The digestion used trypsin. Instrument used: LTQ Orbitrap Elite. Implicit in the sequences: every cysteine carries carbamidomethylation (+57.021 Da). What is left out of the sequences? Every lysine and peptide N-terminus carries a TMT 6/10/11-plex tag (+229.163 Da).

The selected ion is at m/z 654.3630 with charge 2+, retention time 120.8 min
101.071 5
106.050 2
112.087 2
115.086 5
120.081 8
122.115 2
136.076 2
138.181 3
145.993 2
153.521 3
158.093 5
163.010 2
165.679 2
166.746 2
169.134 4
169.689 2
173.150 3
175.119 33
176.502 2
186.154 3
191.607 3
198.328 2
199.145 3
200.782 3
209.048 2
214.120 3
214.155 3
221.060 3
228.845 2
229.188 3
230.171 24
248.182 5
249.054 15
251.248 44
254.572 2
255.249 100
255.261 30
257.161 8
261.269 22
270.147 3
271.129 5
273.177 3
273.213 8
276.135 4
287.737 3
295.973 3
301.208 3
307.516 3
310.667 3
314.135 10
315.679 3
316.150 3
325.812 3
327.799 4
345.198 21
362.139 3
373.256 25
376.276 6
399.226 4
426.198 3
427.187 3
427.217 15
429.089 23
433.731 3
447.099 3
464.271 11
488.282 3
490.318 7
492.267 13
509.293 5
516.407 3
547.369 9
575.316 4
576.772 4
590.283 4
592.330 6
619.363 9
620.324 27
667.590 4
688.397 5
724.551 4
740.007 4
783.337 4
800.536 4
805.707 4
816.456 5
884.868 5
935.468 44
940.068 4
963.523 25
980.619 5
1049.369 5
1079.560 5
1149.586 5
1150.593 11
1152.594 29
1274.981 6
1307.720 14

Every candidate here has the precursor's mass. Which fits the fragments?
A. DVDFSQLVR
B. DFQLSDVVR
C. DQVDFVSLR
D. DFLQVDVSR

Choose B, DFQLSDVVR. A count of matched b and y ions gives 3 for A, 11 for B, 3 for C and 6 for D.

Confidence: secure, 99%
Peak annotations:
| m/z | ion |
|---|---|
| 101.071 | immonium Q |
| 112.087 | immonium R-NH3 |
| 120.081 | immonium F |
| 158.093 | y1-NH3+ |
| 175.119 | y1+ |
| 230.171 | whole tag |
| 257.161 | y2-NH3+ |
| 316.150 | int(LSD) |
| 345.198 | b1+ |
| 373.256 | y3+ |
| 464.271 | a2+ |
| 488.282 | y4+ |
| 492.267 | b2+ |
| 575.316 | y5+ |
| 592.330 | a3+ |
| 620.324 | b3+ |
| 688.397 | y6+ |
| 816.456 | y7+ |
| 935.468 | b6+ |
| 963.523 | y8+ |
| 1307.720 | prec+ |